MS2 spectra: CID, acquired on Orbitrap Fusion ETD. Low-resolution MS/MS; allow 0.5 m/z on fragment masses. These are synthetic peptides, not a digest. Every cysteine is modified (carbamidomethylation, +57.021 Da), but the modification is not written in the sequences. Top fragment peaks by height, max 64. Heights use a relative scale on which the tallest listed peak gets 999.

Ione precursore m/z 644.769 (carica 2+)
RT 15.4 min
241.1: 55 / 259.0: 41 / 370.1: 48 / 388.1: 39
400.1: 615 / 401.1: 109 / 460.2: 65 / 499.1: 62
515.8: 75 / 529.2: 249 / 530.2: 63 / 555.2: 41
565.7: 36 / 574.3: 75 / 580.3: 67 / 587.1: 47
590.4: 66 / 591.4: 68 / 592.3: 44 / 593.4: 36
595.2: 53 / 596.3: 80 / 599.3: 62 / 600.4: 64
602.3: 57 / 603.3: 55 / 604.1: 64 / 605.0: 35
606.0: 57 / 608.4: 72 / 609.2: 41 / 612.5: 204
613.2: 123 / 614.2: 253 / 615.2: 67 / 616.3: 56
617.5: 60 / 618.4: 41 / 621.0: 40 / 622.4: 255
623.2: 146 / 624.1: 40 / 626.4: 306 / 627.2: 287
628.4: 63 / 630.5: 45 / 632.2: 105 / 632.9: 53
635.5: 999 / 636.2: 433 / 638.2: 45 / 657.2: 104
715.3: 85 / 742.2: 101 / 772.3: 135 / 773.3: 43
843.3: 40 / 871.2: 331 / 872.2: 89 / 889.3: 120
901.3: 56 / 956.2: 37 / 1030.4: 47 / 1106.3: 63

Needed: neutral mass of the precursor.
Computed: 1287.523 Da. Method: (m/z − 1.00728) × 2.

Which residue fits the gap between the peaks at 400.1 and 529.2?
That is a gap of 129.1, so it matches glutamate (E) (residue mass 129.0).

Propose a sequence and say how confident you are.
EEEEDQEPQR
Probability: 99%

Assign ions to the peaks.
parent-H2O 2+ 635.5; y3 400.1; b7-H2O 871.2; b5-H2O 614.2; y4 529.2; y6 772.3; b7 889.3; y3 M+1 401.1; b5 632.2; y5 657.2; b6-H2O 742.2; b5-H2O M+1 615.2; y9 2+ 580.3; y4 M+1 530.2; b4-H2O 499.1; y7 901.3; b2-H2O 241.1; b3-H2O 370.1; y8 1030.4; y6 M+1 773.3; b2 259.0; b3 388.1

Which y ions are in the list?
y3, y4, y5, y6, y7, y8 and y9.

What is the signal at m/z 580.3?
That's y9 2+ at m/z 580.3, in other words the last 9 residues (EEEDQEPQR), charge 2+.